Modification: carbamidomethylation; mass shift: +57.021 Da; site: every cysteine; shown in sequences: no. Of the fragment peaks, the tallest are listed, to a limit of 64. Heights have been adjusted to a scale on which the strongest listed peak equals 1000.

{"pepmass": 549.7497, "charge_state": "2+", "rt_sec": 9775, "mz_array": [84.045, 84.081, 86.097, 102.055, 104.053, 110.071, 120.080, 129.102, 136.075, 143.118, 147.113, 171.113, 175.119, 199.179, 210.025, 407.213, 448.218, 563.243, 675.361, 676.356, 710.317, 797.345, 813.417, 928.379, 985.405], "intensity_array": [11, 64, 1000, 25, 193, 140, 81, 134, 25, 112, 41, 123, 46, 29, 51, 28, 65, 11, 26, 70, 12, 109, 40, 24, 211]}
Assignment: IGMSFDWDK
Conf.: 0.70
Competing matches: LGMSFDWDK, 0.25
Observed mass: 1097.485 Da
Fragment matches for the leading candidate: 147.11 is y1 | 448.22 is y3 | 563.24 is y4 | 710.32 is y5 | 797.35 is y6 | 928.38 is y7 | 985.41 is y8 | 171.11 is b2 | 129.10 is y1-H2O | 143.12 is a2 | 84.08 is K-NH3 immonium | 86.10 is L/I immonium | 104.05 is M immonium | 120.08 is F immonium

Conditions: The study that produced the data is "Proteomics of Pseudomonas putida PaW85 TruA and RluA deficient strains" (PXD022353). The sample comes from Pseudomonas putida KT2440. Sample conditions: strain: PaW85 (KT2440 isogenic); material: whole cells; genotype: wild type; medium: M9 glucose + casamino acids; time: mid-log phase. The sample was digested using trypsin. Spectrometer: LTQ Orbitrap XL.